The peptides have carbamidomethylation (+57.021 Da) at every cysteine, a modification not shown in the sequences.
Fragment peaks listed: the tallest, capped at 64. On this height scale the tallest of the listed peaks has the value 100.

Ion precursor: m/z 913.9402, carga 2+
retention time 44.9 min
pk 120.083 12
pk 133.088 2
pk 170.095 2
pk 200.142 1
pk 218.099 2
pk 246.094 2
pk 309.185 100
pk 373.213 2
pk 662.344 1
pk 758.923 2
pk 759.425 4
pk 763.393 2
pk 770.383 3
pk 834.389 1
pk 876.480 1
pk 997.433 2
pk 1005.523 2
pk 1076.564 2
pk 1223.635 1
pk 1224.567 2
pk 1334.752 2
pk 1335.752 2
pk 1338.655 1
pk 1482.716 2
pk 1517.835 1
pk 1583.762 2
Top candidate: ETSTALNLYDNDSIDR (60%)
Peak assignments: y8 at 997.433 | y10 at 1224.567

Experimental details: Experimental condition: material: bacterial cells; medium: meat simulation medium; time: exponential growth phase. Proteins were cut into peptides with trypsin. Spectra were recorded on Q Exactive HF-X using HCD fragmentation.